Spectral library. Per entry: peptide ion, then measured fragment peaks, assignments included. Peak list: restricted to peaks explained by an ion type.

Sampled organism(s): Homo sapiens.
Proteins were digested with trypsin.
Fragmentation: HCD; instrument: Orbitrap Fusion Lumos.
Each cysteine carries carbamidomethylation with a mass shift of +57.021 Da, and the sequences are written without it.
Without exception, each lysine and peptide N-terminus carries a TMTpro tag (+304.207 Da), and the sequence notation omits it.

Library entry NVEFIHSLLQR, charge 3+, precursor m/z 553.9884
- m/z 110.071 I 51 (immonium H)
- m/z 120.081 I 39 (immonium F)
- m/z 175.119 I 23 (y1)
- m/z 225.098 I 9 (internal HS)
- m/z 286.151 I 6 (y2-NH3)
- m/z 305.214 I 6 (cleaved tag)
- m/z 368.216 I 7 (y6-H2O(2+))
- m/z 377.222 I 16 (y6(2+))
- m/z 416.262 I 7 (y3)
- m/z 419.258 I 29 (b1)
- m/z 490.331 I 6 (a2)
- m/z 518.326 I 29 (b2)
- m/z 529.346 I 15 (y4)
- m/z 616.377 I 53 (y5)
- m/z 647.369 I 100 (b3)
- m/z 753.436 I 44 (y6)
- m/z 766.442 I 10 (a4)
- m/z 794.437 I 43 (b4)
- m/z 866.520 I 9 (y7)
- m/z 907.520 I 13 (b5)
- m/z 1013.587 I 7 (y8)
ID confidence: almost certain, 99%

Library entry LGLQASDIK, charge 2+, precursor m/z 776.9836
- m/z 305.214 I 31 (cleaved tag)
- m/z 390.304 I 22 (a1)
- m/z 418.299 I 64 (b1)
- m/z 451.320 I 68 (y1)
- m/z 475.320 I 31 (b2)
- m/z 560.409 I 16 (a3)
- m/z 564.404 I 68 (y2)
- m/z 588.404 I 39 (b3)
- m/z 679.431 I 17 (y3)
- m/z 688.469 I 8 (a4)
- m/z 716.463 I 51 (b4)
- m/z 766.464 I 31 (y4)
- m/z 767.975 I 12 (precursor-H2O(2+))
- m/z 787.500 I 33 (b5)
- m/z 837.500 I 42 (y5)
- m/z 874.532 I 16 (b6)
- m/z 948.534 I 11 (y6-NH3)
- m/z 965.559 I 25 (y6)
- m/z 989.559 I 100 (b7)
- m/z 1078.642 I 11 (y7)
- m/z 1102.642 I 39 (b8)
- m/z 1135.664 I 54 (y8)
ID confidence: almost certain, 99%

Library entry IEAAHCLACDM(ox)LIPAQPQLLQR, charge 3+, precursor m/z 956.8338
- m/z 110.071 I 4 (immonium H)
- m/z 297.155 I 3 (internal PAQ)
- m/z 413.740 I 9 (b5(2+))
- m/z 493.756 I 19 (b6(2+))
- m/z 550.298 I 13 (b7(2+))
- m/z 585.816 I 14 (b8(2+))
- m/z 618.378 I 4 (b3)
- m/z 665.832 I 5 (b9(2+))
- m/z 689.415 I 15 (b4)
- m/z 723.345 I 40 (b10(2+))
- m/z 737.430 I 3 (y6-NH3)
- m/z 754.456 I 20 (y6)
- m/z 796.863 I 35 (b11(2+))
- m/z 826.474 I 9 (b5)
- m/z 853.405 I 13 (b12(2+))
- m/z 882.515 I 3 (y7)
- m/z 909.947 I 3 (b13(2+))
- m/z 953.551 I 5 (y8)
- m/z 986.504 I 5 (b6)
- m/z 1033.578 I 4 (y9-NH3)
- m/z 1050.604 I 100 (y9)
- m/z 1099.589 I 3 (b7)
- m/z 1163.688 I 14 (y10)
- m/z 1170.625 I 5 (b8)
- m/z 1276.774 I 6 (y11)
- m/z 1359.809 I 5 (y12-CH4SO)
- m/z 1634.869 I 3 (y14-CH4SO)
ID confidence: almost certain, 99%

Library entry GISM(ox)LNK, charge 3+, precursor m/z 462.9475
- m/z 305.214 I 35 (cleaved tag)
- m/z 362.236 I 60 (b1)
- m/z 447.325 I 26 (a2)
- m/z 451.320 I 67 (y1)
- m/z 475.320 I 70 (b2)
- m/z 534.357 I 6 (a3)
- m/z 544.341 I 100 (b3-H2O)
- m/z 548.336 I 17 (y2-NH3)
- m/z 562.351 I 69 (b3)
- m/z 565.362 I 73 (y2)
- m/z 645.388 I 19 (b4-CH4SO)
- m/z 678.446 I 19 (y3)
- m/z 691.376 I 8 (b4-H2O)
- m/z 709.386 I 46 (b4)
ID confidence: almost certain, 99%